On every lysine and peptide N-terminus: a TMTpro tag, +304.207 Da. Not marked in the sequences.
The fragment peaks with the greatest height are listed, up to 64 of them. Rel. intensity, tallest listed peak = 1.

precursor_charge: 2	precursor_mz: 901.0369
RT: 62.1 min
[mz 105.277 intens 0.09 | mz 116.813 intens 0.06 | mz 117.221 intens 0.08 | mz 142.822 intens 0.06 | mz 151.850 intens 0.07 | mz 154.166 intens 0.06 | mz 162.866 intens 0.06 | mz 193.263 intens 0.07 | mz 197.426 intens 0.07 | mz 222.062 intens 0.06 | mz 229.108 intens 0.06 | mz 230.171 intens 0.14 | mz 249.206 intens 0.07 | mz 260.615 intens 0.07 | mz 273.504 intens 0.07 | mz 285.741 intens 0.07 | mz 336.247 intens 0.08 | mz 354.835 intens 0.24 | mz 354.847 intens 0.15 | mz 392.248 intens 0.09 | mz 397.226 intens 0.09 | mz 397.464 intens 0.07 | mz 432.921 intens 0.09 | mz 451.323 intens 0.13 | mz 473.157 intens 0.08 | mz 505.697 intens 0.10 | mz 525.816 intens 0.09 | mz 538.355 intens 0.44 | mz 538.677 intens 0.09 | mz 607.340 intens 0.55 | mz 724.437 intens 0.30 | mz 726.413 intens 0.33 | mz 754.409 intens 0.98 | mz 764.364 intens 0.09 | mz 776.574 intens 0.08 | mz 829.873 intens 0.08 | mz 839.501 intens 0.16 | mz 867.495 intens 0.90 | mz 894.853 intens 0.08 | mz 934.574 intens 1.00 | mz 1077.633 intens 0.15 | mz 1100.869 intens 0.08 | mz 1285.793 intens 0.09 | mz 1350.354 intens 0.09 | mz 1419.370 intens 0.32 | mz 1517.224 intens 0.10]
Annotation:
y1 +K: 451.323
y2 +S: 538.355
y3 +W: 724.437
y5 +PL: 934.574
b1 +S: 392.248
b3 +SQ: 607.340
b4 +F: 754.409
b5 +L: 867.495
b7 +PL: 1077.633
a4: 726.413
a5: 839.501
int(PLW): 397.226
Top hit: SSQFLPLWSK (prob. 99%)
Modifications: only the fixed ones
Calculated monoisotopic mass: 1800.0431 Da
Bond coverage: 7 of 9
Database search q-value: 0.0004

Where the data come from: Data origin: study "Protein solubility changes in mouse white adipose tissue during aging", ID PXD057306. Species of origin: Mus musculus. The sample: run type: fraction series; material: white adipose tissue; fraction: basic pH reverse phase fraction 12. Peptides were produced with trypsin as the protease. Which instrument and fragmentation? Q Exactive HF and HCD.